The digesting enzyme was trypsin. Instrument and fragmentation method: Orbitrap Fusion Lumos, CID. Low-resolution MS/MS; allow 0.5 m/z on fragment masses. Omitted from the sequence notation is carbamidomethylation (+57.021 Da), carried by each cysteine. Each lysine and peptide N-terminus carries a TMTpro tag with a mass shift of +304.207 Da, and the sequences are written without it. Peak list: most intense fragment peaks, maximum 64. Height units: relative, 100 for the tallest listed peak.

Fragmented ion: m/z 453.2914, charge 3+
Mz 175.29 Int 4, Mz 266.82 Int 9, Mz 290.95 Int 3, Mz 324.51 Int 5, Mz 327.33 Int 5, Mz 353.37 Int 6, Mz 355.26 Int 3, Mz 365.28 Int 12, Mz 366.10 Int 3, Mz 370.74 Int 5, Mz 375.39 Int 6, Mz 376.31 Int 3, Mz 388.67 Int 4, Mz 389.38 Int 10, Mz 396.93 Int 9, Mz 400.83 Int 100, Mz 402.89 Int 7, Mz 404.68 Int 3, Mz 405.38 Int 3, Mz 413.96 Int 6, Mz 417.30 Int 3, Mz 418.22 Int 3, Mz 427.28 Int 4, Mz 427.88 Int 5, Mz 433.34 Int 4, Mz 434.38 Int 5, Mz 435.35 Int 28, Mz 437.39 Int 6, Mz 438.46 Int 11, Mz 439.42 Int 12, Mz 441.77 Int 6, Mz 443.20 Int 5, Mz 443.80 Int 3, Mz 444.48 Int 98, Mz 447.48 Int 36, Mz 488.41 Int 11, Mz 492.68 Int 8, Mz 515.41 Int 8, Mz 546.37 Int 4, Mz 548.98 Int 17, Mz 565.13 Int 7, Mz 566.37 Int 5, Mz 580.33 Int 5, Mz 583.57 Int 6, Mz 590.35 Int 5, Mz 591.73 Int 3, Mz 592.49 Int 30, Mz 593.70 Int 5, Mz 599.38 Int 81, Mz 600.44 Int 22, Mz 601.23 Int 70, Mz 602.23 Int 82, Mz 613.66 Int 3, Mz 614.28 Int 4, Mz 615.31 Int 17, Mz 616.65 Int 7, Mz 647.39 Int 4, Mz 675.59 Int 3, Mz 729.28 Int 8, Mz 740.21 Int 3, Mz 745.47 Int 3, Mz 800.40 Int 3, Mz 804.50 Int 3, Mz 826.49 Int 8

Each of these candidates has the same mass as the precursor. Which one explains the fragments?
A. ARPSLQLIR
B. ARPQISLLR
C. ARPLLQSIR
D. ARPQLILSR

ARPQLILSR (D). b and y ions that find a matching peak: 9 for A, 12 for B, 12 for C and 14 for D.

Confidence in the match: 99%
Marked peaks: {"y4": 488.41, "y6(2+)": 365.28, "y7": 826.49, "b2(2+)": 266.82, "b7(2+)": 548.98, "b8(2+)": 592.49, "y5 or a3": 601.23, "parent-H2O(3+)": 447.48}